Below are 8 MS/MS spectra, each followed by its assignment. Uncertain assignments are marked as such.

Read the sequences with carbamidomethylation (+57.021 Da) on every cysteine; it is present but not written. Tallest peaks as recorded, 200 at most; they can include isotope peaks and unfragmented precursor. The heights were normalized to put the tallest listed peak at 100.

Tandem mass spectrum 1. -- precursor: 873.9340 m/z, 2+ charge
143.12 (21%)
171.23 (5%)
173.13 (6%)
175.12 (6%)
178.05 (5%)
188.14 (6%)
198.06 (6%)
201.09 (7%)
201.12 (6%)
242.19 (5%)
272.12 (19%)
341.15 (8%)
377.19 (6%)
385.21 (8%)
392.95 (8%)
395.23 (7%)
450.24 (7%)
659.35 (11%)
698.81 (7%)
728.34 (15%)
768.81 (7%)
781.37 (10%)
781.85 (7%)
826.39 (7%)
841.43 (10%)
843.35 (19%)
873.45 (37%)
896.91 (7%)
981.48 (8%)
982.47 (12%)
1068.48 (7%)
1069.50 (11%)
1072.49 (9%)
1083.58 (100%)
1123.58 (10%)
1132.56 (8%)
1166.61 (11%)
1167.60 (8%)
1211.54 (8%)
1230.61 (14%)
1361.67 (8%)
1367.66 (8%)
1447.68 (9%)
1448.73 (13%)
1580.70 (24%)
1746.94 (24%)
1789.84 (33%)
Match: AEALMM(ox)PLVDQLENR with an M+1 precursor (almost certain, 98%)
Calculated monoisotopic mass: 1744.8488 Da | Bond coverage: 7 of 14 | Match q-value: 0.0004
Ion assignments:
* 175.12 = y1
* 201.09 = b2
* 272.12 = b3
* 385.21 = b4
* 659.35 = y5
* 1069.50 = b10-18
* 1083.58 = y9
* 1166.61 = y10-64
* 1230.61 = y10
* 1361.67 = y11

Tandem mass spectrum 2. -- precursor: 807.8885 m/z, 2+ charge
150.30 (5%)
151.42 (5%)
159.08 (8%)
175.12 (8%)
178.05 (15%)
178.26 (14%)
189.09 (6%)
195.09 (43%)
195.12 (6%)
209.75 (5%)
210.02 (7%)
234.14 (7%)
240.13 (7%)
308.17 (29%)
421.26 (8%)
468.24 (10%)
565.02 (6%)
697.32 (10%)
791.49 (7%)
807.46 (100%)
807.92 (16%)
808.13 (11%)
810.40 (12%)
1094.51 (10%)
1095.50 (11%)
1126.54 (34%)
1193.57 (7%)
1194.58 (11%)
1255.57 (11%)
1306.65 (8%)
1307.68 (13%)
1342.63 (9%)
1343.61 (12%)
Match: SALSESTQLNDSFSK with an M+1 precursor (almost certain, 99%)
Calculated monoisotopic mass: 1612.7580 Da | Bond coverage: 8 of 14 | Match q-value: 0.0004
Ion assignments:
* 159.08 = b2
* 234.14 = y2
* 468.24 = y4
* 697.32 = y6
* 810.40 = y7
* 1126.54 = y10
* 1255.57 = y11
* 1342.63 = y12

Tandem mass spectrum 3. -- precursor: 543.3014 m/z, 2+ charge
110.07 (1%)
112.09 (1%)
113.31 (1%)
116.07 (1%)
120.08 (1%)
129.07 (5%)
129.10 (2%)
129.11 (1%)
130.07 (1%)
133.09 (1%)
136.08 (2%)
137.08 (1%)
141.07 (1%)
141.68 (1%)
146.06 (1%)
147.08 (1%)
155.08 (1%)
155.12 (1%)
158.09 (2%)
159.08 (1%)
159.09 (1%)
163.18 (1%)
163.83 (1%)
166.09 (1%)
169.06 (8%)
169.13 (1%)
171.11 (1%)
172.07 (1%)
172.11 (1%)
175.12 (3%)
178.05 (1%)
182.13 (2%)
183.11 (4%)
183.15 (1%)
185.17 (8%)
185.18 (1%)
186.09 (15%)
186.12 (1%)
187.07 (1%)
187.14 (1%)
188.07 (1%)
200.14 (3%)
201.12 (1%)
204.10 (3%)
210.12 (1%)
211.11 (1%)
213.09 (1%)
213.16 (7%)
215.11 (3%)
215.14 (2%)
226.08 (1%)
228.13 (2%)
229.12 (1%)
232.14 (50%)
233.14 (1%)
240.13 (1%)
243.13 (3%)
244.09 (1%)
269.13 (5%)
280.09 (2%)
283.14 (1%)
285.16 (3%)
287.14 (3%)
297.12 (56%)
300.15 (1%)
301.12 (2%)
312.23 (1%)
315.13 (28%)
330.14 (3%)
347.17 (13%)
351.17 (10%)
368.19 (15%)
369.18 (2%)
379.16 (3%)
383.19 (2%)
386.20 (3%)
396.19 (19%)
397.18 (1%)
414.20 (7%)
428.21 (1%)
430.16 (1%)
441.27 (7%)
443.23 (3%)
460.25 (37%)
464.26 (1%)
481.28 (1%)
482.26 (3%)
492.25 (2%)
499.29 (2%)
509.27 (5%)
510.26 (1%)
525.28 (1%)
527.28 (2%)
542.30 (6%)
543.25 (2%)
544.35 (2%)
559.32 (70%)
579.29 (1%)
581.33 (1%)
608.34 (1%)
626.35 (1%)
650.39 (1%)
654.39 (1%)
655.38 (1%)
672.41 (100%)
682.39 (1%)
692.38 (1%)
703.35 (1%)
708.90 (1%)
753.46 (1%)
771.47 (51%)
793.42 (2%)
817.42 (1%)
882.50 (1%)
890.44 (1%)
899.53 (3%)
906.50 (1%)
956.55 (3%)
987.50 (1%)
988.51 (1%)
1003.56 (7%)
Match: EGQVLVLDGR (almost certain, 99%)
Calculated monoisotopic mass: 1084.5877 Da | Bond coverage: 9 of 9 | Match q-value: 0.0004 | Specificity: one end was not made by the enzyme
Ion assignments:
* 112.09 = imm(R-17)
* 158.09 = y1-17
* 159.08 = a2
* 169.06 = b2-18
* 175.12 = y1
* 185.17 = int. VL-28
* 186.09 = int. GQ
* 187.07 = b2
* 200.14 = int. QV-28
* 201.12 = int. LD-28
* 213.16 = int. VL
* 215.11 = y2-17
* 228.13 = int. QV
* 229.12 = int. LD
* 232.14 = y2
* 233.14 = y2+i
* 285.16 = int. GQV
* 287.14 = a3
* 297.12 = b3-18
* 312.23 = int. VLV
* 315.13 = b3
* 330.14 = y3-17
* 347.17 = y3
* 386.20 = a4
* 396.19 = b4-18
* 414.20 = b4
* 441.27 = y8-18^2
* 443.23 = y4-17
* 460.25 = y4
* 499.29 = a5
* 509.27 = b5-18
* 527.28 = b5
* 559.32 = y5
* 608.34 = b6-18
* 626.35 = b6
* 654.39 = y6-18
* 655.38 = y6-17
* 672.41 = y6
* 753.46 = y7-18
* 771.47 = y7
* 882.50 = y8-17
* 899.53 = y8
* 956.55 = y9

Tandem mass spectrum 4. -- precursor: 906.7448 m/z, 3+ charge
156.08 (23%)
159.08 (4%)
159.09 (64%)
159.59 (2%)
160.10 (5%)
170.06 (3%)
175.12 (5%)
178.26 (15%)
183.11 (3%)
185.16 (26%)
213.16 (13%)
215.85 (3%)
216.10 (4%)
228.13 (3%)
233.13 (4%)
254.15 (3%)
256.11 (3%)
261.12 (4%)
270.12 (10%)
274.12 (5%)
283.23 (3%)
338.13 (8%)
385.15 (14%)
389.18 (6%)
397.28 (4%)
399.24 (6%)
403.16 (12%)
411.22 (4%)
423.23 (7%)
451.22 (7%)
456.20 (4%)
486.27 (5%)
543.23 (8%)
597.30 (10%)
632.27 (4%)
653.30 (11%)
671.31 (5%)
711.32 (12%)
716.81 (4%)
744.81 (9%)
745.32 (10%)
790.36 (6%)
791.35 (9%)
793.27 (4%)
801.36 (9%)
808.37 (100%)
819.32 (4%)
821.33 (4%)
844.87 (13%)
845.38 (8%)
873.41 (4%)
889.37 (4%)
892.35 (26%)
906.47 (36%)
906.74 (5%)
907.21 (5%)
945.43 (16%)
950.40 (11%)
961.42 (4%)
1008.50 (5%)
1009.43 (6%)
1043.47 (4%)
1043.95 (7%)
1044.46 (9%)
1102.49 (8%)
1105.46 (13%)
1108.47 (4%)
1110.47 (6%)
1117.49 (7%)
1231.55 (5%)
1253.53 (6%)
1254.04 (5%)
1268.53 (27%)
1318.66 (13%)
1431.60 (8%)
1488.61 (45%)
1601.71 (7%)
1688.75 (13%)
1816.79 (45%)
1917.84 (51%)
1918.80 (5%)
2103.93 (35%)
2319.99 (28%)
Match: LVWSEWTGASLGYYCHPPASWNH (almost certain, 99%)
Calculated monoisotopic mass: 2717.2121 Da | Bond coverage: 19 of 22 | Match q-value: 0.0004 | Specificity: one end was not made by the enzyme
Ion assignments:
* 156.08 = y1
* 159.08 = int. TG
* 159.09 = imm(W)
* 160.10 = imm(W)+i
* 185.16 = a2
* 213.16 = b2
* 216.10 = int. GAS
* 256.11 = int. WS-18
* 270.12 = y2
* 274.12 = int. WS
* 385.15 = int. WSE-18
* 399.24 = b3
* 403.16 = int. WSE
* 456.20 = y3
* 486.27 = b4
* 543.23 = y4
* 597.30 = b5-18
* 711.32 = y6
* 744.81 = y12^2
* 745.32 = y12^2+i
* 790.36 = y7-18
* 791.35 = y7-17
* 801.36 = y13^2
* 808.37 = y7
* 844.87 = y14^2
* 945.43 = y8
* 1043.95 = y18-17^2
* 1105.46 = y9
* 1108.47 = y19-17^2
* 1253.53 = y21^2
* 1254.04 = y21^2+i
* 1268.53 = y10
* 1431.60 = y11
* 1488.61 = y12
* 1601.71 = y13
* 1816.79 = y16
* 1917.84 = y17
* 2103.93 = y18
* 2319.99 = y20

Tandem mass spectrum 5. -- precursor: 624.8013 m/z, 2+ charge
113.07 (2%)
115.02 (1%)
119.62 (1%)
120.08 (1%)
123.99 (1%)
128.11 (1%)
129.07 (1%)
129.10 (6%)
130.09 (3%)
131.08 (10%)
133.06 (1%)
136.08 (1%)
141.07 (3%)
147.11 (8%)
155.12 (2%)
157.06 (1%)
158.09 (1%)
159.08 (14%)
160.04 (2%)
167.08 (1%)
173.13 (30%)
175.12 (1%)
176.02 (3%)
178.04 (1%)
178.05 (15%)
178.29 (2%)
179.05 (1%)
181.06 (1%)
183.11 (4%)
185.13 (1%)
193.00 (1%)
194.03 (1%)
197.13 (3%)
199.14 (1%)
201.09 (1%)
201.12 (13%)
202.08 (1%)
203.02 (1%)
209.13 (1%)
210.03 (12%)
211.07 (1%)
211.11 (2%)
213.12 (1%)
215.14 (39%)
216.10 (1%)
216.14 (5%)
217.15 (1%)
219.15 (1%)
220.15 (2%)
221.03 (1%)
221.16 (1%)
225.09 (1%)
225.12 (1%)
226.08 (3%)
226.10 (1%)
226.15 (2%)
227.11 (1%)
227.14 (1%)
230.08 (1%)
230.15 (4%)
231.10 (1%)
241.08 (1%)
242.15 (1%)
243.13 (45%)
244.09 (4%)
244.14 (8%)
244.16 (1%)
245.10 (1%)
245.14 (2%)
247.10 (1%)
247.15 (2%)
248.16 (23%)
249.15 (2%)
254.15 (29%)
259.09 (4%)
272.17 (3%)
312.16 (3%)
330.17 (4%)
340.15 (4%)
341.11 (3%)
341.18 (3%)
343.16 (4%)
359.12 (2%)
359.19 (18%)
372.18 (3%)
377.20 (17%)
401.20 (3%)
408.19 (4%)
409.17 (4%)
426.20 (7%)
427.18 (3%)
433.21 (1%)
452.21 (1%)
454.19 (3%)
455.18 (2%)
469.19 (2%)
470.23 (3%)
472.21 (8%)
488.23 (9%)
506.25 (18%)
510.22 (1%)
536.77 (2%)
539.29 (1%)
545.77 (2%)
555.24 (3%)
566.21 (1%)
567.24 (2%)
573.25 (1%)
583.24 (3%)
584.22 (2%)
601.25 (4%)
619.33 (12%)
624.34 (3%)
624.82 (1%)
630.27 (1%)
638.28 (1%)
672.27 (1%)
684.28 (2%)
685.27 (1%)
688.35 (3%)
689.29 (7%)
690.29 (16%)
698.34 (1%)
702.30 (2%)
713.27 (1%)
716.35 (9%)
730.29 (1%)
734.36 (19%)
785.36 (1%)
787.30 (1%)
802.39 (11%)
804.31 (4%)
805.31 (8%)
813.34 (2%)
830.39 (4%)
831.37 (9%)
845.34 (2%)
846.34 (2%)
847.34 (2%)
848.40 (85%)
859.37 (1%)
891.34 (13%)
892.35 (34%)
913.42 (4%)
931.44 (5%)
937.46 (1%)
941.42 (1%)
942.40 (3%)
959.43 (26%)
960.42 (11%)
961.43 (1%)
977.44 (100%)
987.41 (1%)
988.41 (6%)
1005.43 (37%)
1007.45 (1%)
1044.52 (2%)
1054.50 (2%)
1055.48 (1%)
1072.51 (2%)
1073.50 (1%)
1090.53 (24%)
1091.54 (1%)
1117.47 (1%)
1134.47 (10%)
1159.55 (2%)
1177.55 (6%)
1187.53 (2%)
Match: ASLENN(deam)LEETK (highly likely, 95%)
Calculated monoisotopic mass: 1247.5881 Da | Bond coverage: 10 of 10 | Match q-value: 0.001
Ion assignments:
* 129.10 = y1-18
* 130.09 = y1-17
* 131.08 = a2
* 141.07 = b2-18
* 147.11 = y1
* 159.08 = b2
* 173.13 = int. SL-28
* 183.11 = int. SL-18
* 201.12 = int. SL
* 202.08 = int. NN(deam)-28
* 215.14 = int. LE-28
* 216.10 = int. EN-28
* 216.14 = int. LE-28+i
* 217.15 = int. LE-28+2i
* 225.12 = int. LE-18
* 226.08 = int. EN-18
* 230.08 = int. NN(deam)
* 230.15 = y2-18
* 231.10 = int. ET
* 241.08 = int. EE-18
* 243.13 = int. LE
* 244.09 = int. EN
* 244.14 = int. LE+i
* 244.16 = a3
* 245.10 = int. EN+i
* 245.14 = int. LE+2i
* 248.16 = y2
* 254.15 = b3-18
* 259.09 = int. EE
* 312.16 = int. SLE-18
* 330.17 = int. SLE
* 341.11 = int. ENN(deam)-18
* 343.16 = int. NN(deam)L
* 359.12 = int. ENN(deam)
* 359.19 = y3-18
* 372.18 = int. LEE
* 377.20 = y3
* 401.20 = b4
* 472.21 = int. LENN(deam)
* 488.23 = y4-18
* 506.25 = y4
* 536.77 = y9-18^2
* 545.77 = y9^2
* 619.33 = y5
* 630.27 = b6
* 716.35 = y6-18
* 734.36 = y6
* 830.39 = y7-18
* 831.37 = y7-17
* 848.40 = y7
* 959.43 = y8-18
* 960.42 = y8-17
* 977.44 = y8
* 1072.51 = y9-18
* 1073.50 = y9-17
* 1090.53 = y9
* 1159.55 = y10-18
* 1177.55 = y10

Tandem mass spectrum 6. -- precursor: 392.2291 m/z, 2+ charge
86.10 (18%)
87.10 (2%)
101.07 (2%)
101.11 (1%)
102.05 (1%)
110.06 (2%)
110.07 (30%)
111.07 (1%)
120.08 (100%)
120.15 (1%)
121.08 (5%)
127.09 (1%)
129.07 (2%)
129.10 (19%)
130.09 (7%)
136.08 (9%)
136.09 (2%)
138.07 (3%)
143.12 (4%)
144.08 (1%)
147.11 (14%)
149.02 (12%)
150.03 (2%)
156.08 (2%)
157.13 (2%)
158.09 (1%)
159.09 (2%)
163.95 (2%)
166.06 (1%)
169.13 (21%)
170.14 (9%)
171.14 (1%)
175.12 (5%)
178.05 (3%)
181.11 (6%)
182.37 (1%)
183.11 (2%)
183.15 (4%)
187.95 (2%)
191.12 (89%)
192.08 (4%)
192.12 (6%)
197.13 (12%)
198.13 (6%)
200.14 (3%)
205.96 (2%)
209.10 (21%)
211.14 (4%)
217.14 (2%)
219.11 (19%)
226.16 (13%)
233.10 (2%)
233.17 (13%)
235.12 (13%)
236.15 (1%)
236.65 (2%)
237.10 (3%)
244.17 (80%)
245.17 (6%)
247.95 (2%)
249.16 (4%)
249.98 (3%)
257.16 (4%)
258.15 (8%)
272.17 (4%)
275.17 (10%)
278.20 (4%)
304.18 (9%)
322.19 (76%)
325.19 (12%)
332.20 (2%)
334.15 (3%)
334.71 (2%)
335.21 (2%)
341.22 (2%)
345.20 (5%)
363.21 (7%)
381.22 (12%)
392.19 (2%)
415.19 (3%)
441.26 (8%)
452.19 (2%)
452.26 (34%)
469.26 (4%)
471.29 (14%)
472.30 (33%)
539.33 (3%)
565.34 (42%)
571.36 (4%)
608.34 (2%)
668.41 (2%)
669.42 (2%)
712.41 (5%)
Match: AFIAHPK (almost certain, 99%)
Calculated monoisotopic mass: 782.4439 Da | Bond coverage: 6 of 6 | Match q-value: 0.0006 | Specificity: one end was not made by the enzyme
Ion assignments:
* 86.10 = imm(L/I)
* 87.10 = imm(L/I)+i
* 101.11 = imm(K)
* 110.07 = imm(H)
* 111.07 = imm(H)+i
* 120.08 = imm(F)
* 121.08 = imm(F)+i
* 129.10 = y1-18
* 130.09 = y1-17
* 147.11 = y1
* 181.11 = int. AH-28
* 191.12 = a2
* 192.12 = a2+i
* 209.10 = int. AH
* 219.11 = b2
* 226.16 = y2-18
* 235.12 = int. HP
* 244.17 = y2
* 245.17 = y2+i
* 322.19 = int. IAH
* 332.20 = b3
* 363.21 = y3-18
* 381.22 = y3
* 452.26 = y4
* 469.26 = int. FIAH
* 565.34 = y5
* 712.41 = y6

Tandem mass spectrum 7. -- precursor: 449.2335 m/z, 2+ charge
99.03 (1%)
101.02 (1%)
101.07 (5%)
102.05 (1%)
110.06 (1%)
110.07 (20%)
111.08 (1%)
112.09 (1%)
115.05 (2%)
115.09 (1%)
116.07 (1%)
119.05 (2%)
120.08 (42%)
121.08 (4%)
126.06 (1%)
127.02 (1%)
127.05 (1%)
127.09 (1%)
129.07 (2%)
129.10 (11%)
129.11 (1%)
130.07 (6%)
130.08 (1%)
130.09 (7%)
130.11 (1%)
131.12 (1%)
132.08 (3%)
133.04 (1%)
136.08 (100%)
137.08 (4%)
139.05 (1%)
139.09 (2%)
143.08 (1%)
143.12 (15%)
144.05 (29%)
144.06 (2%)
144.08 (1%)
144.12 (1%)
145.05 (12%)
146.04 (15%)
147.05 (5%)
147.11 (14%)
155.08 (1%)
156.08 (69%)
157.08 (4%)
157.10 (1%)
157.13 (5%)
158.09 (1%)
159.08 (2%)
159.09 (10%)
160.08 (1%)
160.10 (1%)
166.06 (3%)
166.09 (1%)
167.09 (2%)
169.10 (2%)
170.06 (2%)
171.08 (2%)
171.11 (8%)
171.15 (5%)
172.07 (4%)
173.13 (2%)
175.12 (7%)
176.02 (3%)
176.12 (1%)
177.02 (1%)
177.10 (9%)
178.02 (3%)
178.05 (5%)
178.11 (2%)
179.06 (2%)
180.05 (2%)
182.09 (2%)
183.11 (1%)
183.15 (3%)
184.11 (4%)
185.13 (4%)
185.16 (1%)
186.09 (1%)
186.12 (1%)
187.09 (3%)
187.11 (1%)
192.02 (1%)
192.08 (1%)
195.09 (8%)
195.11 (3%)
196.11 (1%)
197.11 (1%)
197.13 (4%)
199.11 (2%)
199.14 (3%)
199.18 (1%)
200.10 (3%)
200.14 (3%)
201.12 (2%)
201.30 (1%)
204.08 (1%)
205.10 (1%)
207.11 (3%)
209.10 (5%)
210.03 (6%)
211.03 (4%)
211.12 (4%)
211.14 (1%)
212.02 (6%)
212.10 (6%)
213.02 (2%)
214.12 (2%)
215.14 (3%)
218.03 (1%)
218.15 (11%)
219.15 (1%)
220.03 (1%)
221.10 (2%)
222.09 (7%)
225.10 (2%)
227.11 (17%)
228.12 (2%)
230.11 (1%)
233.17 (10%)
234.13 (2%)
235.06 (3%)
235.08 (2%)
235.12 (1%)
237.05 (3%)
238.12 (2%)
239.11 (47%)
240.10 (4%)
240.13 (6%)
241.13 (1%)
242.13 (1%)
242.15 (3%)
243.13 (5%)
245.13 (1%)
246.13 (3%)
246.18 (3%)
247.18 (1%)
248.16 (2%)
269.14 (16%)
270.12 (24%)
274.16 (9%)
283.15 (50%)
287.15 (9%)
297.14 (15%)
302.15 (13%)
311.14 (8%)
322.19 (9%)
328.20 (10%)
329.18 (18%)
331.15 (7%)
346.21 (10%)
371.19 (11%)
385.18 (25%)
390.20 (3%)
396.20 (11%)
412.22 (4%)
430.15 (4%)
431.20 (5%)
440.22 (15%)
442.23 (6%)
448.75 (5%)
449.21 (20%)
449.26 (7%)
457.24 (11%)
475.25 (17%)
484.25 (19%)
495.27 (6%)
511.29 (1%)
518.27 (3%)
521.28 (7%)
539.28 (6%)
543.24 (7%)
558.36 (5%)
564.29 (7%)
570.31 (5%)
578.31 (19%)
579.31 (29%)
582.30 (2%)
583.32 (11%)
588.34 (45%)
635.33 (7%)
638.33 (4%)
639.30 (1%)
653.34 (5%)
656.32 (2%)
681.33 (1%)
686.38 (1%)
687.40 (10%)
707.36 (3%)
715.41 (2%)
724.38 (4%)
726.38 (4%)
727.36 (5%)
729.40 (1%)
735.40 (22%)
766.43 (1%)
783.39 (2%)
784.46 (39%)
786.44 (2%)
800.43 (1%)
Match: AVAILCNH (more likely than not, 70%)
Ion assignments:
* 110.07 = imm(H)
* 111.08 = imm(H)+i
* 133.04 = imm(C(cam))
* 143.12 = a2
* 156.08 = y1
* 157.08 = y1+i
* 171.11 = b2
* 242.15 = b3
* 270.12 = y2
* 430.15 = y3
* 543.24 = y4
* 656.32 = y5
* 724.38 = b7-18
* 727.36 = y6

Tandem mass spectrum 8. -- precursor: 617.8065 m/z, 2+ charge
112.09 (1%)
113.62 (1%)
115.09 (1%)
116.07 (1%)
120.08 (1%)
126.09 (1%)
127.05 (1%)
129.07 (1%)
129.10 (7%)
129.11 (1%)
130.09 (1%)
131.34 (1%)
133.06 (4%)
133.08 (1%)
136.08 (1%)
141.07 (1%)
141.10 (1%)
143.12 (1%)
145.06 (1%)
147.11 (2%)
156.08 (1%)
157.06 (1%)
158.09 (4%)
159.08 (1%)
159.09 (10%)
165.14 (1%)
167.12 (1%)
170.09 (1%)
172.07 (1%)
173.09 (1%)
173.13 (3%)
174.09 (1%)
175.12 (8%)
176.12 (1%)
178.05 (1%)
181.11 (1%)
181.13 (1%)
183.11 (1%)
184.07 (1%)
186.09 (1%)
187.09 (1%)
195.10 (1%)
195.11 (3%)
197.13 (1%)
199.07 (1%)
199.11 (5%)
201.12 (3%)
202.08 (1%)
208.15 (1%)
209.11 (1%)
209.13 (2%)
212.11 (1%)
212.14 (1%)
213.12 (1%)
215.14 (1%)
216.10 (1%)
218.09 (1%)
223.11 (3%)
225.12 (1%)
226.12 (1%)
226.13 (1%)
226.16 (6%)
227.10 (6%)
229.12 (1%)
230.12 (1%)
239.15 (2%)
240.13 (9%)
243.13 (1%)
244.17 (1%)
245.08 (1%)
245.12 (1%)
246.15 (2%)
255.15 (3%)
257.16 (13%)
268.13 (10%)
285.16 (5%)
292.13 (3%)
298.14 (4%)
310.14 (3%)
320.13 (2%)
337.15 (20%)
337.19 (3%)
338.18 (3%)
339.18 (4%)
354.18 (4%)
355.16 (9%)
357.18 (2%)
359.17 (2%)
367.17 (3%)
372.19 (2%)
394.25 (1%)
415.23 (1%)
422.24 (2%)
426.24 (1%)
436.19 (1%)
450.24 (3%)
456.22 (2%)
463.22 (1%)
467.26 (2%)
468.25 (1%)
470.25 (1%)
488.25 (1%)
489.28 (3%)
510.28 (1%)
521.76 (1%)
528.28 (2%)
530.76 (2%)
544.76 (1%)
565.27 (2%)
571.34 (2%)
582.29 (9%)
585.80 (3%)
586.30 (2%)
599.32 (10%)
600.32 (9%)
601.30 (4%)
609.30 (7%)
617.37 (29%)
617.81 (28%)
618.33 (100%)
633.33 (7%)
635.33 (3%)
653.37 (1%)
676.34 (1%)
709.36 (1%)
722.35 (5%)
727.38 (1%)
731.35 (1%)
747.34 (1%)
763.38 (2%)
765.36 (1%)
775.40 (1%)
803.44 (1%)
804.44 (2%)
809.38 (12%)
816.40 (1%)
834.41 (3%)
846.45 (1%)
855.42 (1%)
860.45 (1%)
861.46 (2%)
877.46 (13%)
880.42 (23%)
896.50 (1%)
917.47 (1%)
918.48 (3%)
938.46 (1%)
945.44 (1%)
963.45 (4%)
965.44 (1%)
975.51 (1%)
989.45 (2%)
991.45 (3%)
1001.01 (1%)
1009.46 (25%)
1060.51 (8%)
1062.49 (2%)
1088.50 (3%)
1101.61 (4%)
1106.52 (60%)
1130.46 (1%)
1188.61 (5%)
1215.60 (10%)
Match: KPEASSFST(fo)PR (more likely than not, 65%) / KPEASSFS(fo)TPR (less likely, 25%)
Positional isomers that this scan does not fully resolve.
Ion assignments (first sequence):
* 112.09 = imm(R-17)
* 120.08 = imm(F)
* 129.11 = imm(R)
* 141.07 = int. AS-18
* 158.09 = y1-17
* 159.08 = int. AS
* 175.12 = y1
* 176.12 = y1+i
* 199.11 = int. PE-28
* 208.15 = b2-18
* 209.13 = b2-17
* 226.16 = b2
* 227.10 = int. PE
* 255.15 = y2-17
* 298.14 = int. PEA
* 337.19 = b3-18
* 426.24 = b4
* 488.25 = y4
* 521.76 = b10-18^2
* 530.76 = b10^2
* 544.76 = y10-18^2
* 582.29 = b6-18
* 609.30 = prec-17^2
* 617.81 = prec^2
* 635.33 = y5
* 722.35 = y6
* 809.38 = y7
* 816.40 = b8-18
* 834.41 = b8
* 880.42 = y8
* 945.44 = b9-18
* 963.45 = b9
* 991.45 = y9-18
* 1009.46 = y9
* 1060.51 = b10
* 1088.50 = y10-18
* 1106.52 = y10

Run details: The sample was prepared from Mus musculus. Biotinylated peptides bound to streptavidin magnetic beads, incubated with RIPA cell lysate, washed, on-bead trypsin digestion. Digestion protease: trypsin. The mass spectrometer used for acquisition was Orbitrap Fusion Lumos. Fragments with a clear isotope pattern were recalculated as singly charged ions.